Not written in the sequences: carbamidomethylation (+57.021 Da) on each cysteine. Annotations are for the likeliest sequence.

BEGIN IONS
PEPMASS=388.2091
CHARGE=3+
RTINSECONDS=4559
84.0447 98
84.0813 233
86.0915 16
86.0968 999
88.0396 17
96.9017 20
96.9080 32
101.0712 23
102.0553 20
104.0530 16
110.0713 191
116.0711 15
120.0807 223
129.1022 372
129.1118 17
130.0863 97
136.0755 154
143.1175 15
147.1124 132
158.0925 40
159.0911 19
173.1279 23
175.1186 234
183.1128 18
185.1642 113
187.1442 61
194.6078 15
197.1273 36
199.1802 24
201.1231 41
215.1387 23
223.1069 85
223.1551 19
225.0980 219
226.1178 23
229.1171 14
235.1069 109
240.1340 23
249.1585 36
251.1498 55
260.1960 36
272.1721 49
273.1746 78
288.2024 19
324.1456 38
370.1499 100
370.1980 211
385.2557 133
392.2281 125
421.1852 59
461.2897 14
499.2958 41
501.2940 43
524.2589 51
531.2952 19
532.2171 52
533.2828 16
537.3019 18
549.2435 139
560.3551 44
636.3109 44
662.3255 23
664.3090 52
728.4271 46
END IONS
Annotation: 84.0447 Q-NH3 immonium, 86.0968 L/I immonium, 88.0396 D immonium, 101.0712 Q immonium, 104.0530 M immonium, 110.0713 H immonium, 129.1118 R immonium, 158.0925 y1-NH3, 175.1186 y1, 194.6078 b3++, 223.1551 a2, 251.1498 b2, 370.1980 b3-H2O, 421.1852 y3, 501.2940 b4, 532.2171 y4-NH3, 549.2435 y4, 662.3255 y5
Candidates, best first: {"HIHLIQMDR": 0.99}
Calculated monoisotopic mass: 1161.6077 Da
Precursor mass error: -1.9 ppm
Matched intensity: 42%
Cleavages seen: 6 of 8
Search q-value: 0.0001
Order taken from the database: H1-I2, M7-D8

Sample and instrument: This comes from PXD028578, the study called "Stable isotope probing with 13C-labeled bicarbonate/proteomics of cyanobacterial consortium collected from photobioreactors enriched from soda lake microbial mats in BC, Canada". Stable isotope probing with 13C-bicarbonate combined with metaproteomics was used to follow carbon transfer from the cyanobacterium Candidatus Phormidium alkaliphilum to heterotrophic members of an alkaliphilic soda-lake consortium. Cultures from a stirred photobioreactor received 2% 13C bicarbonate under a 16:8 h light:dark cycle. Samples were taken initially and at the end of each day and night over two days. The sample: organism: cyanobacterial consortium (Candidatus Phormidium alkaliphilum with heterotrophic bacteria); material: cell pellet; treatment: 13C-bicarbonate (2% 13C); setting: stirred photobioreactor, 16:8 h light:dark. The enzyme used for digestion was trypsin. Instrument = Q Exactive; fragmentation = HCD.